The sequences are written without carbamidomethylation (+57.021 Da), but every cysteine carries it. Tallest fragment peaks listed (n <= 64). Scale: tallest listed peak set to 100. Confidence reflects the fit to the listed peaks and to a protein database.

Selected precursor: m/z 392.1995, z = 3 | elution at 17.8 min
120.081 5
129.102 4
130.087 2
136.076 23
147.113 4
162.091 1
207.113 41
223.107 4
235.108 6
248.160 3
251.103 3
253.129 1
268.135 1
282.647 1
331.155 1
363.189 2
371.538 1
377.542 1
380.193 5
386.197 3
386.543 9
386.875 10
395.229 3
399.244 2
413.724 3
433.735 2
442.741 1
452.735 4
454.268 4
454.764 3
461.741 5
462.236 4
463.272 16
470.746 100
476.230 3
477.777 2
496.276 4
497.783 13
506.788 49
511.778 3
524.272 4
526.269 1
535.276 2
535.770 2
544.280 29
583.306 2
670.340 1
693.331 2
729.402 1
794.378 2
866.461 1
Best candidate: SFNRSSTFTK (99%)
Chemical formula: C51H79N15O17
Theoretical neutral mass: 1173.5778 Da
Intensity explained: 57%
Neutral mass: 1173.577 Da
Order not shown by the fragments: none
Peak labels:
470.746,y8++
207.113,a2
544.280,y9++
235.108,b2
120.081,immonium F
461.741,y8-H2O++
147.113,y1
462.236,y8-NH3++
496.276,y4
129.102,y1-H2O
395.229,y3
248.160,y2
386.197,precursor-H2O+++
413.724,y7++
363.189,y9+++
583.306,y5
535.770,y9-NH3++
535.276,y9-H2O++
130.087,y1-NH3
253.129,b4++
670.340,y6
331.155,b6-H2O++

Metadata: Conditions of this sample: run type: standard. Fragmented using HCD. These are synthetic peptides, not a digest.